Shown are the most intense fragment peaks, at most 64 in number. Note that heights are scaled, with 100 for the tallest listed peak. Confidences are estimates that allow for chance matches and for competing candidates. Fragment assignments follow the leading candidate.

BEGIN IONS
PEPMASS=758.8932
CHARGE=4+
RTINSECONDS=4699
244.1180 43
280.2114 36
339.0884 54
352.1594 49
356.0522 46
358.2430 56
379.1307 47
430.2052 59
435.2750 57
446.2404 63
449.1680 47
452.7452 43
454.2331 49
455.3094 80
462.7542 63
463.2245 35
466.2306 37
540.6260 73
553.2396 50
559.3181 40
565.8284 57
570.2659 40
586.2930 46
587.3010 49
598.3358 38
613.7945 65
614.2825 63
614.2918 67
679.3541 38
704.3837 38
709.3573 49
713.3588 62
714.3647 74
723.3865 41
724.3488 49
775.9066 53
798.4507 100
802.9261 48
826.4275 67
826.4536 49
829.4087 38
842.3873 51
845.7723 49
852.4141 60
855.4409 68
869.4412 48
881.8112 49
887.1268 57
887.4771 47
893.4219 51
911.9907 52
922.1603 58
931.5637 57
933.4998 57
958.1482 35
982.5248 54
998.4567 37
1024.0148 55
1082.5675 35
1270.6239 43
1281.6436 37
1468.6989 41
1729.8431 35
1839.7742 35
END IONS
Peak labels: b6 614.2918; b7 713.3588; b8 826.4536; b15(2+) 802.9261; b24(2+) 1281.6436; b25(3+) 887.1268; b27(3+) 958.1482; y5-NH3 454.2331; y15-NH3 1468.6989; b13-NH3(2+) 709.3573; a6 586.2930; a8 798.4507
Peptide call: DDGRGLVLPGYKYLGPFNGLDKGEPVNAA
Assignment confidence: 90%
Mods: none | Molecular formula: C137H210N36O42 | Precursor error: +1.1 ppm | Matched intensity: 20%

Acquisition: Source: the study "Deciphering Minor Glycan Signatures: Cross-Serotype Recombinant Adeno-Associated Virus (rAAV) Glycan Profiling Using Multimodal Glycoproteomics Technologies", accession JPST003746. Conditions of this sample: organism: adeno-associated virus (recombinant vector); material: purified recombinant AAV vector preparation. Enzymatic digestion was performed using Asp-N. The instrument was timsTOF fleX MALDI-2.